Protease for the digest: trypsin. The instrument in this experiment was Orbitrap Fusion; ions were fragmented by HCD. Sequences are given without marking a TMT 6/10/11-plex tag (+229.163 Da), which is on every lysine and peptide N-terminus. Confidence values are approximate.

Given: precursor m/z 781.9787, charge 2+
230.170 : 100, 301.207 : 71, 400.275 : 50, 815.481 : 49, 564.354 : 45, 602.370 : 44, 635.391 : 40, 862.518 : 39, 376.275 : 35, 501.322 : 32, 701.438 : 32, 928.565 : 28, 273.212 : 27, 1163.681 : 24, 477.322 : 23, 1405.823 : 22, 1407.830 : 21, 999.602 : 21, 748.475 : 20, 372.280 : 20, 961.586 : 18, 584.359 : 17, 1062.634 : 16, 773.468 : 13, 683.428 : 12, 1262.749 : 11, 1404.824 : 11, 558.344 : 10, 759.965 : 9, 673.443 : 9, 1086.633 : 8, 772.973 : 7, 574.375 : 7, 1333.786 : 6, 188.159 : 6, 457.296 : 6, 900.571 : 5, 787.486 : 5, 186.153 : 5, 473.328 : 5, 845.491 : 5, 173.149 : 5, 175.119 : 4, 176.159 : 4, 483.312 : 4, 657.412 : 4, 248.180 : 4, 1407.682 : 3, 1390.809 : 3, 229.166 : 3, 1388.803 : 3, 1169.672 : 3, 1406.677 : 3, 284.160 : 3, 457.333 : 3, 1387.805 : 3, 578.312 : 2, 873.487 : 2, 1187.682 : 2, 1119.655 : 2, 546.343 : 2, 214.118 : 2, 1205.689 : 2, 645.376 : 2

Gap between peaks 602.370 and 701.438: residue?
Observed 99.068, residue mass 99.068, matched to valine (V).

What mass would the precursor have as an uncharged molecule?
1561.943 Da, i.e. (m/z − 1.00728) × 2.

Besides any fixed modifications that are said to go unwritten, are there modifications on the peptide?
None to report.

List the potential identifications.
AVTTVNLASTK - 0.99

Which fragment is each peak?
214.118 int. VN, 230.170 whole tag, 273.212 a1, 301.207 b1, 372.280 a2, 376.275 y1, 400.275 b2, 473.328 a3, 477.322 y2, 483.312 b3-H2O, 501.322 b3, 546.343 y3-H2O, 564.354 y3, 574.375 a4, 584.359 b4-H2O, 602.370 b4, 635.391 y4, 673.443 a5, 683.428 b5-H2O, 701.438 b5, 748.475 y5, 772.973 parent-H2O++, 773.468 parent-NH3++, 787.486 a6, 815.481 b6, 845.491 y6-NH3, 862.518 y6, 900.571 a7, 928.565 b7, 961.586 y7, 999.602 b8, 1062.634 y8, 1086.633 b9, 1163.681 y9, 1169.672 b10-H2O, 1187.682 b10, 1262.749 y10

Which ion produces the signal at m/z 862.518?
What appears at m/z 862.518 is y6, namely the last 6 residues (NLASTK), charge 1+.

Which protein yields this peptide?
ADP-ribosylation factor GTPase-activating protein 1 (ArfGAP1, O18358), residues 261 to 271.

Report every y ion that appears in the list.
y1, y2, y3, y4, y5, y6, y7, y8, y9 and y10.

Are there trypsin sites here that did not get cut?
None were missed.